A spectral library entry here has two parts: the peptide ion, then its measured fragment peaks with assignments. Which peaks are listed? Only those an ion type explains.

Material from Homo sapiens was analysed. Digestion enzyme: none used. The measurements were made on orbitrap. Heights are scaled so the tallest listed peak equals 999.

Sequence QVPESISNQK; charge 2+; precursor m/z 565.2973
84.045 52 imm. E-H2O
84.082 71 imm. K-NH3
86.097 76 imm. L/I
101.072 34 a1
102.055 40 imm. E
129.103 163 y1-H2O
130.087 38 y1-NH3
147.113 49 y1
173.129 20 internal SI-CO
183.113 231 internal SI-H2O
199.109 80 internal PE-CO
200.139 455 a2
201.123 35 internal SI
210.124 95 b2-H2O
211.107 40 b2-NH3
227.103 78 internal PE
228.135 112 b2
258.144 14 y2-NH3
314.136 37 internal PES
389.215 32 y3
476.247 79 y4
589.332 23 y5
676.365 177 y6
787.389 18 y7-H2O
805.409 76 y7
884.446 88 y8-H2O
885.431 33 y8-NH3
902.458 999 y8
Chance of being right: 99%

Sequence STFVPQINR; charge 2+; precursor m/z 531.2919
86.097 64 imm. L/I
120.081 241 imm. F
161.092 30 a2
171.077 25 b2-H2O
175.119 27 y1
189.087 46 b2
219.150 57 internal FV-CO
226.119 25 internal PQ
247.143 12 internal FV
318.145 278 b3-H2O
336.156 90 b3
402.246 15 y3
407.230 16 a4
435.226 14 b4
610.332 35 y5-NH3
627.357 999 y5
726.426 100 y6
873.491 122 y7
Chance of being right: 99%

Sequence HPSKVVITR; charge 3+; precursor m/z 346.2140
72.081 433 imm. V
74.061 81 imm. T
84.082 60 imm. K-NH3
86.097 86 imm. L/I
110.072 999 imm. H
157.098 42 internal PS-CO
171.150 54 internal VV-CO
175.120 154 y1
185.093 58 internal PS
185.165 55 internal VI-CO
199.145 23 internal VV
213.160 13 internal VI
215.140 19 internal IT
235.119 357 b2
244.665 15 y4²⁺
259.140 68 y2-NH3
276.167 268 y2
304.141 44 b3-H2O
313.188 101 internal PSK
322.152 24 b3
372.224 26 y3-NH3
389.251 681 y3
401.760 30 y7²⁺
412.256 90 internal PSKV
432.236 106 b4-H2O
488.320 738 y4
521.319 242 a5
531.304 192 b5-H2O
549.312 153 b5
587.388 279 y5
715.483 96 y6
802.516 127 y7
Chance of being right: 99%